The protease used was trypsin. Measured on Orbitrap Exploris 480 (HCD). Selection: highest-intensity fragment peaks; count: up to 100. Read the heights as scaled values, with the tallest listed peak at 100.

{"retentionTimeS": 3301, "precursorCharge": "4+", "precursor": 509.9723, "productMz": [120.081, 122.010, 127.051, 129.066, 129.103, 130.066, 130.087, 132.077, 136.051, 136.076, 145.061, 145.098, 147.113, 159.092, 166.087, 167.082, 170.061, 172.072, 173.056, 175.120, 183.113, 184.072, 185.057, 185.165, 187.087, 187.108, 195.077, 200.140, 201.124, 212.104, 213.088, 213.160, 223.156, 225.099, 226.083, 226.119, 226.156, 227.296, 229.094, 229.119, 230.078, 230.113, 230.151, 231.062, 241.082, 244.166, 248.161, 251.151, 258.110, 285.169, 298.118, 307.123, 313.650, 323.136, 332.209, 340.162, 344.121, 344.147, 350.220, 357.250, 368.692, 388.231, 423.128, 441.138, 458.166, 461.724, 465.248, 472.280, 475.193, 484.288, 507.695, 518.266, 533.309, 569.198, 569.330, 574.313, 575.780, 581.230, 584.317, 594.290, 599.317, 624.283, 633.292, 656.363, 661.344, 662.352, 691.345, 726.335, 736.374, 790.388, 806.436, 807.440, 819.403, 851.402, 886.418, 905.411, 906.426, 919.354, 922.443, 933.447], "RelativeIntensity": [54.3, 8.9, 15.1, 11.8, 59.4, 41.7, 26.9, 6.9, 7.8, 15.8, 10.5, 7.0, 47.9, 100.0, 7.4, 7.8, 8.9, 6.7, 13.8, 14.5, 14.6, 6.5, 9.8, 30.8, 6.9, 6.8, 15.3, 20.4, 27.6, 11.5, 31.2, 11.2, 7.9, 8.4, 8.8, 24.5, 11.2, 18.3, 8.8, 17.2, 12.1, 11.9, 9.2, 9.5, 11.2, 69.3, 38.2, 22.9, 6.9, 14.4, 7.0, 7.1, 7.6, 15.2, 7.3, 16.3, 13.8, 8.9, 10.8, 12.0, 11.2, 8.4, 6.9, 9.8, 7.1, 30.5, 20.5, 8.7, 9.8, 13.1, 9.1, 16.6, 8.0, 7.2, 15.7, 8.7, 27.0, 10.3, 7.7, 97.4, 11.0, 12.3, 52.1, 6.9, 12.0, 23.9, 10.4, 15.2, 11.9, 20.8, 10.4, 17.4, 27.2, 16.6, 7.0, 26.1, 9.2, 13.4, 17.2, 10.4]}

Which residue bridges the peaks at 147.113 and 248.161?
The peaks are 101.048 apart, matching threonine (T) with residue mass 101.048.

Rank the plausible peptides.
1. GGN[+0.9840]GGNQWDDLADHDHVTK	strong

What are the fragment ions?
| m/z | ion |
|---|---|
| 129.103 | y1-H2O |
| 130.087 | y1-NH3 |
| 147.113 | y1 |
| 159.092 | imm(W) |
| 229.094 | internal GGN |
| 230.078 | b3 |
| 230.151 | y2-H2O |
| 248.161 | y2 |
| 344.121 | b5 |
| 344.147 | internal DDL |
| 368.692 | y6(2+) |
| 441.138 | b6-NH3 |
| 458.166 | b6 |
| 461.724 | y8(2+) |
| 484.288 | y4 |
| 518.266 | y9(2+) |
| 569.198 | b7-NH3 |
| 575.780 | y10(2+) |
| 599.317 | y5 |
| 624.283 | y11-H2O(2+) |
| 633.292 | y11(2+) |
| 726.335 | y12(2+) |
| 736.374 | y6 |
| 851.402 | y7 |
| 905.411 | y8-NH3 |
| 922.443 | y8 |

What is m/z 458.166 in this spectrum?
What appears at m/z 458.166 is b6, namely the first 6 residues (GGNGGN), charge 1+.

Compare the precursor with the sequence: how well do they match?
By calculation the m/z is 509.9728, which means an error of -0.9 ppm.

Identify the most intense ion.
m/z 159.092 is labelled imm(W), which refers to the immonium ion of tryptophan.

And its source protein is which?
Jacalin-related lectin 4 (JAL4, Q9LQ31), residues 314 to 332; number of other genes with the same peptide: 2.